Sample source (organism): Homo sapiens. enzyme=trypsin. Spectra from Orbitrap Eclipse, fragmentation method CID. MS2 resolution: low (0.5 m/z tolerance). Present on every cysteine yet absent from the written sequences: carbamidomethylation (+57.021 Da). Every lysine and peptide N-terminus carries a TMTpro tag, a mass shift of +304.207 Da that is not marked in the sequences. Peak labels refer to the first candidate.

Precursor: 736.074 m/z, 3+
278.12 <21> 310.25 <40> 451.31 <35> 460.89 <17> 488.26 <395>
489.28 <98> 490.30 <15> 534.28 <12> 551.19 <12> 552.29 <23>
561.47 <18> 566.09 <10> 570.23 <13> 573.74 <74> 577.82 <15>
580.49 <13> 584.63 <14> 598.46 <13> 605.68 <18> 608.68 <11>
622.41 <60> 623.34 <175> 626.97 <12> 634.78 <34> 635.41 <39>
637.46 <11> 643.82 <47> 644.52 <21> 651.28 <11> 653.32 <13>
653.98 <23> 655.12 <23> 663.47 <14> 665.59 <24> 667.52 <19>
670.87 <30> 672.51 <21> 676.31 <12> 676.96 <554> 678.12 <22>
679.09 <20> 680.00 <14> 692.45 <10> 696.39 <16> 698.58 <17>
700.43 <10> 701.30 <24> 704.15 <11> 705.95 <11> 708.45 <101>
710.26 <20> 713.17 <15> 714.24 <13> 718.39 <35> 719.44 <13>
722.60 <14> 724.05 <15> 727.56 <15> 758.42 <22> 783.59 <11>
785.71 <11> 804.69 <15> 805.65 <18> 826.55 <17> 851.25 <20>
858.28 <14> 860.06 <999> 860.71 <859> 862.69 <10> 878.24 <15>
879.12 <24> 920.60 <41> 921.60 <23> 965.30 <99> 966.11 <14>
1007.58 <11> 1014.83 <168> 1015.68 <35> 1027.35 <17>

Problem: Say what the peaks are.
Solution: 278.12: y2, 488.26: y4, 489.28: y4 13C, 643.82: b8²⁺, 860.06: b9²⁺, 965.30: b11²⁺, 1014.83: b12²⁺

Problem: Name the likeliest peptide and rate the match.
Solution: EVYLQDSFKPLVC
ID confidence: firm

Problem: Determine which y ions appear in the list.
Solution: y2 and y4.